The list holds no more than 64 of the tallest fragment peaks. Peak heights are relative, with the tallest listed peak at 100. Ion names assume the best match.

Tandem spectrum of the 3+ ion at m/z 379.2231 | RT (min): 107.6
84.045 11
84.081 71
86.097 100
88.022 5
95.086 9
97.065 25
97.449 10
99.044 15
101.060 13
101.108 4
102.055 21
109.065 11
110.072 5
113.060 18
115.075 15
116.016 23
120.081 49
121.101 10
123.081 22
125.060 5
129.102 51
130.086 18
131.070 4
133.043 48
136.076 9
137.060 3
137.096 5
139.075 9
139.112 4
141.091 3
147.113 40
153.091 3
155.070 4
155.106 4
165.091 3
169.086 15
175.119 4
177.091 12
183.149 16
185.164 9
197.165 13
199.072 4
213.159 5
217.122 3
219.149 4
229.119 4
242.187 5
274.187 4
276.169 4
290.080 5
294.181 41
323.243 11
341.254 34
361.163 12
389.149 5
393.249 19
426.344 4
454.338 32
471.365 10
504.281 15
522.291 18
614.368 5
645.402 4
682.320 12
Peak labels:
- 147.11: y1
- 294.18: y2
- 393.25: y3
- 522.29: y4
- 682.32: y5
- 504.28: y8^2+
- 242.19: b2
- 341.25: b3
- 454.34: b4
- 614.37: b5
- 129.10: y1-H2O
- 130.09: y1-NH3
- 276.17: y2-H2O
- 323.24: b3-H2O
- 101.11: a1
- 426.34: a4
- 185.16: int. LV-CO
- 213.16: int. LV
- 229.12: int. EV
- 290.08: int. C(+57.02)E
- 389.15: int. C(+57.02)EV
- 84.05: Imm-E-H2O
- 84.08: Imm-K-NH3
- 86.10: Imm-L/I
- 102.06: Imm-E
- 120.08: Imm-F
- 133.04: Imm-C(cam)
Best match: KLVLC(+57.02)EVFK
Confidence in the match: 0.99
Mods: carbamidomethylation on C5 | Formula: C53H90N12O13S | Calculated monoisotopic mass: 1134.6471 Da | Mass error: +0.3 ppm | Share of listed intensity explained: 65% | Cleavages seen: 8 of 8 | Measured neutral mass: 1134.647 Da | Peptide ends: one end was not made by the enzyme

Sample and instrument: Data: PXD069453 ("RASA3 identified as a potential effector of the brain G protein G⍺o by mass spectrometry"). Source species: Mus musculus. Conditions of this sample: material: whole brain lysate immunoprecipitate; treatment: anti-Gαo IP, GDP; dose: 100 µM nucleotide; extract: gel plug in-gel tryptic digest. The enzyme used for digestion was trypsin. MS instrument: Q Exactive Plus.